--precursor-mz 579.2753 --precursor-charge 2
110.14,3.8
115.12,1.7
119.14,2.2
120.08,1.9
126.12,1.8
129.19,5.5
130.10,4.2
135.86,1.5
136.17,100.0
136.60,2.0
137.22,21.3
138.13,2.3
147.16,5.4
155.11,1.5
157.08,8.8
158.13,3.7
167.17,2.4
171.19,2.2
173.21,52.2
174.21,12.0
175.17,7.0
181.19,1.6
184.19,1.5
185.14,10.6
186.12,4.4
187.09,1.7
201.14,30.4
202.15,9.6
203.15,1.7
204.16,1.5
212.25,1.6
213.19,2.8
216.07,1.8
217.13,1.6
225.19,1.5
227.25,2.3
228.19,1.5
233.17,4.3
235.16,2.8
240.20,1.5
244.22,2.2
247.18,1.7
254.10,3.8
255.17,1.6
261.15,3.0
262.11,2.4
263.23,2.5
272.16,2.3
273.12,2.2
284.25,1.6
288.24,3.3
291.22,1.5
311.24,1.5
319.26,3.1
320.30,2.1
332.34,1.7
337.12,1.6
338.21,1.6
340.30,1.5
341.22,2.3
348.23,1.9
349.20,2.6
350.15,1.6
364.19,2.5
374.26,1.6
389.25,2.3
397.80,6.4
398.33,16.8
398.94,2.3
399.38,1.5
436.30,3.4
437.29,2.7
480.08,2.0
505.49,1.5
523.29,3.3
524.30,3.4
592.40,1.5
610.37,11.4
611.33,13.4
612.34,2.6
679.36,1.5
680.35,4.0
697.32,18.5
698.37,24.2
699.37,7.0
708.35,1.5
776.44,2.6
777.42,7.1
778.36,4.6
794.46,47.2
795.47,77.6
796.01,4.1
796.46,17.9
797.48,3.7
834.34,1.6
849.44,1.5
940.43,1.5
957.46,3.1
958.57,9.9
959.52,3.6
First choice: SLYPSSSSSSR
Reliability: 99%
Competing matches: n/a
Molecular formula: C47H76N14O20
Explained intensity: 45%
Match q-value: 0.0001
From protein: LEM domain-containing protein 2 (LOC724620, A0A7M7L9C2)
Protein positions: 308-318
Species: Apis mellifera
Neutral mass: 1156.536 Da
Order taken from the database: S1-L2
Ions assigned: 175.17 [y1], 349.20 [y3], 436.30 [y4], 523.29 [y5], 610.37 [y6], 697.32 [y7], 794.46 [y8], 397.80 [y8++], 957.46 [y9], 201.14 [b2], 364.19 [b3], 157.08 [y1-H2O], 244.22 [y2-H2O], 680.35 [y7-NH3], 776.44 [y8-H2O], 777.42 [y8-NH3], 173.21 [a2], 136.17 [imm Y], 778.36 [y8-NH3 isotope]

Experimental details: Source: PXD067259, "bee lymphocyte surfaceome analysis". The analysed material came from Apis mellifera. The sample: material: hemocytes; extract: cell-surface tryptic shaving peptides. Digestion enzyme: trypsin. Fragment spectra were generated by HCD and measured on Orbitrap Exploris 240. The fragment scans are low resolution (about ±0.5 m/z).